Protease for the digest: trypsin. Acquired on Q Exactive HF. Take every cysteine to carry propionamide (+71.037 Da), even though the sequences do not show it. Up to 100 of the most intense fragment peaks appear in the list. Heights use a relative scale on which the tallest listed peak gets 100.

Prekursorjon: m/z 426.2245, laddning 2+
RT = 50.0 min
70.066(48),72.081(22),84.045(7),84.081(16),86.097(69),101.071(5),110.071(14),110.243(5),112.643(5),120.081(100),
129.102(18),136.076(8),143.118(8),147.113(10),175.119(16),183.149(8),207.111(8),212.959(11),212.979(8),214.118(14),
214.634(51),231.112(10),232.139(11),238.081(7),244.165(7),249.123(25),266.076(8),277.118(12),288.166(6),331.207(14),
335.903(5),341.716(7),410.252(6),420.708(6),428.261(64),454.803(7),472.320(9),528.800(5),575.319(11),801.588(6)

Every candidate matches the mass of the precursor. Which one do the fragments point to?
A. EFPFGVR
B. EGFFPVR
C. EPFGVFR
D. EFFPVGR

EFFPVGR, candidate D. Totals of matched b and y ions: 5 for A, 1 for B, 1 for C and 8 for D.

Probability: 99%
Assigned peaks: F immonium = 120.08 | y4+ = 428.26 | y4++ = 214.63 | P immonium = 70.07 | a2+ = 249.12 | V immonium = 72.08 | y1+ = 175.12 | y3+ = 331.21 | b2+ = 277.12 | y2+ = 232.14 | y5+ = 575.32 | E-H2O immonium = 84.05 | y4-H2O+ = 410.25 | y5++ = 288.17